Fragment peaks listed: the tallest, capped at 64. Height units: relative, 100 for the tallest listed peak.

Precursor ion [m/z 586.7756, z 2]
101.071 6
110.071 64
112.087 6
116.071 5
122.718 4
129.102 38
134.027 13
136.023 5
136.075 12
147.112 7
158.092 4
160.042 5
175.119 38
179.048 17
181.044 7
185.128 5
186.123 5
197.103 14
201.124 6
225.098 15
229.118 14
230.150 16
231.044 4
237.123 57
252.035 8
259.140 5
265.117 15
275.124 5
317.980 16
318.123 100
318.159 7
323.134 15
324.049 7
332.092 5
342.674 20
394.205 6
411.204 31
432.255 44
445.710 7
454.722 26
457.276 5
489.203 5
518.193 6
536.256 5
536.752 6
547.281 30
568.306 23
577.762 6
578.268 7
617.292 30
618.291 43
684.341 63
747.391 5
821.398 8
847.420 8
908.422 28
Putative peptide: TYSHHDGVTR
ID confidence: very strong, 99%
Mods: none
Formula: C49H73N17O17
Measured neutral mass: 1171.537 Da
Order not shown by the fragments: T1-Y2, G7-T9
Peak annotations:
* 175.119 = y1
* 432.255 = y4
* 547.281 = y5
* 684.341 = y6
* 342.674 = y6++
* 821.398 = y7
* 411.204 = y7++
* 908.422 = y8
* 454.722 = y8++
* 265.117 = b2
* 489.203 = b4
* 158.092 = y1-NH3
* 259.140 = y2-NH3
* 445.710 = y8-H2O++
* 237.123 = a2
* 197.103 = int SH-CO
* 201.124 = int VT
* 225.098 = int SH
* 275.124 = int HH
* 110.071 = Imm-H
* 112.087 = Imm-R-NH3
* 136.075 = Imm-Y

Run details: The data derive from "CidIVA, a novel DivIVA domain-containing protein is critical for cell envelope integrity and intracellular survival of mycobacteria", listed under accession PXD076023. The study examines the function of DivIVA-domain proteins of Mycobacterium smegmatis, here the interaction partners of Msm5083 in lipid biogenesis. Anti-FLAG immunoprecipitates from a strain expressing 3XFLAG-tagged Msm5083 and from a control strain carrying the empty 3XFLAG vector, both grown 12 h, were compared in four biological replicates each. Cleavage enzyme: trypsin. Acquisition details: instrument orbitrap, fragmentation HCD.